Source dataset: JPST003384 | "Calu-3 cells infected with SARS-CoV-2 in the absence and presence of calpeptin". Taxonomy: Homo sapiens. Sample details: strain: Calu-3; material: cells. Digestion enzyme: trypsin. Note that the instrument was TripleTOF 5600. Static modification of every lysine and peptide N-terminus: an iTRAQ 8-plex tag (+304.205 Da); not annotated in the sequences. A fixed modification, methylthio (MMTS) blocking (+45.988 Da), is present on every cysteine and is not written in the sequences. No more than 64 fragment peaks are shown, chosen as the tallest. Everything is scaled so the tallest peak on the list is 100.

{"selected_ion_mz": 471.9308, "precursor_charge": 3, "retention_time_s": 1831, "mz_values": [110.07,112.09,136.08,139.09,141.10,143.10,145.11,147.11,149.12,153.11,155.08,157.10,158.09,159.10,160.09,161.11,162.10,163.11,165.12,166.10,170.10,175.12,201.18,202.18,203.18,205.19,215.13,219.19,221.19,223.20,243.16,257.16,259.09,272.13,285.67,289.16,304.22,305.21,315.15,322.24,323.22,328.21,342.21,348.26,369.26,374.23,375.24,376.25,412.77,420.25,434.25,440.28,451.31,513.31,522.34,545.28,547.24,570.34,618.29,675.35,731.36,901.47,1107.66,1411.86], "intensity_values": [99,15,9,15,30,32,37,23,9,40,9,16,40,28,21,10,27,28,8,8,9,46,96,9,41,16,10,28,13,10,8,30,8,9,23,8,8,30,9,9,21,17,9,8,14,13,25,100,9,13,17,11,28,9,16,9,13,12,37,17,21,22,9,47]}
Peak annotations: {"175.12": "y1", "289.16": "y2", "547.24": "y4", "618.29": "y5", "731.36": "y6", "901.47": "y8", "376.25": "b1", "513.31": "b2", "257.16": "b2^2", "285.67": "b3^2", "342.21": "b4^2", "272.13": "y2-NH3", "348.26": "a1", "110.07": "H immonium", "112.09": "R-NH3 immonium", "305.21": "whole tag"}
Sequence: AHGLLAEENR [0.99]
Modifications: only the fixed ones
Calculated mass: 1412.7679 Da
Explained intensity: 34%
Bond coverage: 8 of 9
Order taken from the database: none